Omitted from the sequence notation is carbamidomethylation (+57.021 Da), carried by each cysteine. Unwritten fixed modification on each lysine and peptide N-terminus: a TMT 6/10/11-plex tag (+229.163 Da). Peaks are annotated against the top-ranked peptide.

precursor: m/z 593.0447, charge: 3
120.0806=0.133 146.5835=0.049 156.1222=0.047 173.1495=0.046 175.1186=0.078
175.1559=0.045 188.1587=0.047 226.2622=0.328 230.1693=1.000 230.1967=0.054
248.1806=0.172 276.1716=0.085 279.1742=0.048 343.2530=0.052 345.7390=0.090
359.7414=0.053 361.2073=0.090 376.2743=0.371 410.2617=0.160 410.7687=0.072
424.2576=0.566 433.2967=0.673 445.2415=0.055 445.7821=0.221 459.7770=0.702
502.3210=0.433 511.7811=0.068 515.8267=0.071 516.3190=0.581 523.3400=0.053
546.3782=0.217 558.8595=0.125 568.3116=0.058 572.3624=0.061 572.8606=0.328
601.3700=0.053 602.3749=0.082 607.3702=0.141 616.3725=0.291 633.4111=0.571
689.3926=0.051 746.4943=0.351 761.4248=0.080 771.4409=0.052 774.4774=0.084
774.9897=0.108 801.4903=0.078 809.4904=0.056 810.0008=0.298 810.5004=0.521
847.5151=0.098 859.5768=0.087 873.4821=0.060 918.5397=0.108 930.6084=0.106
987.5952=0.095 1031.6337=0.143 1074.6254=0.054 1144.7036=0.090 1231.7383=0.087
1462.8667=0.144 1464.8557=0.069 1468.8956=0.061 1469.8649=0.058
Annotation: y1 +K at 376.2743 | y2 +G at 433.2967 | y3 +I at 546.3782 | y4 +S at 633.4111 | y5 +L at 746.4943 | y6 +L at 859.5768 | y7 +A at 930.6084 | b1 +M at 361.2073 | b2^2+ +K at 359.7414 | b3 +E at 847.5151 | b3^2+ at 424.2576 | b4 +A at 918.5397 | b4^2+ at 459.7770 | b5 +L at 1031.6337 | b5^2+ at 516.3190 | b6 +L at 1144.7036 | b6^2+ at 572.8606 | b7 +S at 1231.7383 | b7^2+ at 616.3725 | b7-H2O^2+ at 607.3702 | whole tag at 230.1693
Best match: MKEALLSIGK, probability 99%
Modifications: only the fixed ones | Elemental formula: C72[13C]12H148N15[15N]3O20S | Error: -1.6 ppm | Intensity explained: 59% | Bond coverage: 9 of 9 | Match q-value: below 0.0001 | Source protein: Protein FAM136A (FAM136A, Q96C01) | Residues: 129-138 | Observed mass: 1776.112 Da | Order taken from the database: none

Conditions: The sample was prepared from Homo sapiens. Sample details: strain: SaOS-2; material: osteosarcoma cells; tmt mix: MST4 overexpression and empty vector control, three replicates each. Proteolysis was carried out with trypsin. MS/MS on Orbitrap Fusion, fragmentation by HCD.